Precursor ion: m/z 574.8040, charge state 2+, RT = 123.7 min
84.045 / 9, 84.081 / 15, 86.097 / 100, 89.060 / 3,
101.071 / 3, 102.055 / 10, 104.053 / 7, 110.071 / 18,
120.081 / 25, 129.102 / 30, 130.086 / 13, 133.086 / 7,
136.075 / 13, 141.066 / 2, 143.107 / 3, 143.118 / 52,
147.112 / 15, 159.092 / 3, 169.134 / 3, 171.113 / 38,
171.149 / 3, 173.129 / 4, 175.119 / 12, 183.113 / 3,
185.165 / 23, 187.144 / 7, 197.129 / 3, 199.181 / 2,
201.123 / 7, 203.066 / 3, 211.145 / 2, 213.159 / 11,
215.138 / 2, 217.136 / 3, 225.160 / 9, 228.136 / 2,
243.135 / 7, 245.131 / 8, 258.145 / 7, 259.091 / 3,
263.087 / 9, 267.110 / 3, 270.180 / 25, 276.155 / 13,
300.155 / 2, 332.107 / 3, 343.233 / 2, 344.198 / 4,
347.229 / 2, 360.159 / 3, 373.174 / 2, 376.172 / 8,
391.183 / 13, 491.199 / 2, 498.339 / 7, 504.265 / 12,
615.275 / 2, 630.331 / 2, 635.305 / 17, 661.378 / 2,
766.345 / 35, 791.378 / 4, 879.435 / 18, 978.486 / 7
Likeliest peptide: GIVIMMIDEK
P(correct): 99%
Elemental formula: C50H89N11O15S2; Calculated monoisotopic mass: 1147.5981 Da; Precursor mass error: -4.1 ppm; Share of listed intensity explained: 73%; From protein: ATP-dependent RNA helicase DOB1 (MTR4, P47047); Protein's organism: Saccharomyces cerevisiae; Observed mass: 1147.593 Da
Peak annotations:
84.045 / 9 <immonium E-H2O>, 84.081 / 15 <immonium K-NH3>, 86.097 / 100 <immonium L/I>, 89.060 / 3 <n/a>,
101.071 / 3 <n/a>, 102.055 / 10 <immonium E>, 104.053 / 7 <immonium M>, 110.071 / 18 <n/a>,
120.081 / 25 <n/a>, 129.102 / 30 <y1-H2O>, 130.086 / 13 <y1-NH3>, 133.086 / 7 <n/a>,
136.075 / 13 <n/a>, 141.066 / 2 <n/a>, 143.107 / 3 <n/a>, 143.118 / 52 <a2>,
147.112 / 15 <y1>, 159.092 / 3 <n/a>, 169.134 / 3 <n/a>, 171.113 / 38 <b2>,
171.149 / 3 <n/a>, 173.129 / 4 <n/a>, 175.119 / 12 <n/a>, 183.113 / 3 <n/a>,
185.165 / 23 <internal-IV-CO>, 187.144 / 7 <n/a>, 197.129 / 3 <n/a>, 199.181 / 2 <n/a>,
201.123 / 7 <n/a>, 203.066 / 3 <n/a>, 211.145 / 2 <n/a>, 213.159 / 11 <internal-IV>,
215.138 / 2 <n/a>, 217.136 / 3 <internal-IM-CO>, 225.160 / 9 <n/a>, 228.136 / 2 <n/a>,
243.135 / 7 <n/a>, 245.131 / 8 <internal-IM>, 258.145 / 7 <y2-H2O>, 259.091 / 3 <n/a>,
263.087 / 9 <internal-MM>, 267.110 / 3 <n/a>, 270.180 / 25 <b3>, 276.155 / 13 <y2>,
300.155 / 2 <n/a>, 332.107 / 3 <n/a>, 343.233 / 2 <n/a>, 344.198 / 4 <internal-VIM>,
347.229 / 2 <n/a>, 360.159 / 3 <internal-MID>, 373.174 / 2 <y3-H2O>, 376.172 / 8 <internal-IMM>,
391.183 / 13 <y3>, 491.199 / 2 <internal-MMID>, 498.339 / 7 <n/a>, 504.265 / 12 <y4>,
615.275 / 2 <n/a>, 630.331 / 2 <n/a>, 635.305 / 17 <y5>, 661.378 / 2 <n/a>,
766.345 / 35 <y6>, 791.378 / 4 <n/a>, 879.435 / 18 <y7>, 978.486 / 7 <n/a>

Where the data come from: The sample is from Saccharomyces cerevisiae. Enzyme used for proteolysis: trypsin. Measured on Q Exactive.